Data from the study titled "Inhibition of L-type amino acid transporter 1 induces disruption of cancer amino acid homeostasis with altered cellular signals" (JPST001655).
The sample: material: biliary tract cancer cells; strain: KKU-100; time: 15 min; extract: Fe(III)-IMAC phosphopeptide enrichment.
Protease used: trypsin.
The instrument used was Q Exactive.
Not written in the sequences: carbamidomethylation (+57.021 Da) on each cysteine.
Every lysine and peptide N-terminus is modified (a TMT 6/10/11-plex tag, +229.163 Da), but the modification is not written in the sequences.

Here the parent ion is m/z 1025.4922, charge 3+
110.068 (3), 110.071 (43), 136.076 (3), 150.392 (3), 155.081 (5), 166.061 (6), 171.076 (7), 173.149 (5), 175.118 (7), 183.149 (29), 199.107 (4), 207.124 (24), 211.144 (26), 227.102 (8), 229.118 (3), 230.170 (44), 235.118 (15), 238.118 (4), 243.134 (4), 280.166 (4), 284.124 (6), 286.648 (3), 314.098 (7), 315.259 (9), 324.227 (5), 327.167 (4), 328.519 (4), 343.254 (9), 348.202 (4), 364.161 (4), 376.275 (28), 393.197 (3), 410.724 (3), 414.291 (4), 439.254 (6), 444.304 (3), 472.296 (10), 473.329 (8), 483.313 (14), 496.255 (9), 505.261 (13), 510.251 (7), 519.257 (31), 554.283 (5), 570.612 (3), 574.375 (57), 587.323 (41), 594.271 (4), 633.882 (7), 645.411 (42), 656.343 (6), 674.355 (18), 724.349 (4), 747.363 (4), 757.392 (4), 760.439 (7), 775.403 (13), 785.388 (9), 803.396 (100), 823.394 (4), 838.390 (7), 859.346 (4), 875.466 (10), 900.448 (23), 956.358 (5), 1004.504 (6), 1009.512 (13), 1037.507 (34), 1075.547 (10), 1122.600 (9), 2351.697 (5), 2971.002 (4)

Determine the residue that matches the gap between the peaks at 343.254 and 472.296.
The separation is 129.042, consistent with glutamate (E) at residue mass 129.043.

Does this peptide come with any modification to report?
Yes, it has phosphorylation on T14.

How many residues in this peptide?
23 residues in total.

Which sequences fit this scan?
IEDSEPHIPLIDDT(ph)DAEDDAPTK
Conf.: secure

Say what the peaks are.
376.28 → y1
574.38 → y3
645.41 → y4
760.44 → y5
875.47 → y6
1004.50 → y7
1075.55 → y8
343.25 → b1
472.30 → b2
587.32 → b3
674.36 → b4
803.40 → b5
900.45 → b6
1037.51 → b7
519.26 → b7^2+
656.34 → b4-H2O
785.39 → b5-H2O
510.25 → b7-H2O^2+
315.26 → a1
444.30 → a2
775.40 → a5
1009.51 → a7
183.15 → int. IP-CO
199.11 → int. PT
207.12 → int. PH-CO
211.14 → int. IP
227.10 → int. EP
229.12 → int. ID
235.12 → int. PH
284.12 → int. DAP
324.23 → int. IPL
348.20 → int. PHI
364.16 → int. EPH
439.25 → int. PLID
554.28 → int. PLIDD
110.07 → imm(H)
230.17 → cleaved tag

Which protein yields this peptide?
Plasma membrane calcium-transporting ATPase 1 (ATP2B1, P20020), residues 1152 to 1174.

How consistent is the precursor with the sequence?
m/z (calc) = 1025.4880; error = +4.1 ppm.

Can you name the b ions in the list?
b1, b2, b3, b4, b5, b6 and b7.

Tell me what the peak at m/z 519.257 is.
Ion: b7^2+. m/z: 519.257. Corresponds to the first 7 residues (IEDSEPH), charge 2+.